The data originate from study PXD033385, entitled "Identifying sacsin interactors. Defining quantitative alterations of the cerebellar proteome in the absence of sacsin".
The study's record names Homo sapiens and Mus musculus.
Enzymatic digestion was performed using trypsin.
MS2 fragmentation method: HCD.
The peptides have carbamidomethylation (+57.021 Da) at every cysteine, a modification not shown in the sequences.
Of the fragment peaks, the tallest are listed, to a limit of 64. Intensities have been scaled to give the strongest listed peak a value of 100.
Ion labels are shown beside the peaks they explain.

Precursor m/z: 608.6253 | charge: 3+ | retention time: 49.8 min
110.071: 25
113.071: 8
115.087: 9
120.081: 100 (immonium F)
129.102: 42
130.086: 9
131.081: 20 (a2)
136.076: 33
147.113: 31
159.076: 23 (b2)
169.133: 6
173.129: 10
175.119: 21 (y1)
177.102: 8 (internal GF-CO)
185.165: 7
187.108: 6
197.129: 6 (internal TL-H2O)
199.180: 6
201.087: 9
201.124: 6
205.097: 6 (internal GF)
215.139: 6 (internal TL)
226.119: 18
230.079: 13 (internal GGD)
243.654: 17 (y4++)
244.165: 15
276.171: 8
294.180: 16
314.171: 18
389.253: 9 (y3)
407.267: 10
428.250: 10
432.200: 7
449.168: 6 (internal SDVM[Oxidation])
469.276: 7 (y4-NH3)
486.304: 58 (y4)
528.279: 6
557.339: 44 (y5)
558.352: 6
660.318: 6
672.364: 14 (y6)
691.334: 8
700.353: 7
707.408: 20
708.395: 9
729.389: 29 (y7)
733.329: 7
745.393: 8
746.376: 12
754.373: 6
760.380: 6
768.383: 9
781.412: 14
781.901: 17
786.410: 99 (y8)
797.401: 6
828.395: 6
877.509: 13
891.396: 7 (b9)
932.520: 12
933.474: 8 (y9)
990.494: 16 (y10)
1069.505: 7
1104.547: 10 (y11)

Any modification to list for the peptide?
Yes: oxidation on M6.

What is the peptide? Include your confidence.
1) ASSDVM[Oxidation]LNGFGGDAPTLR: 99%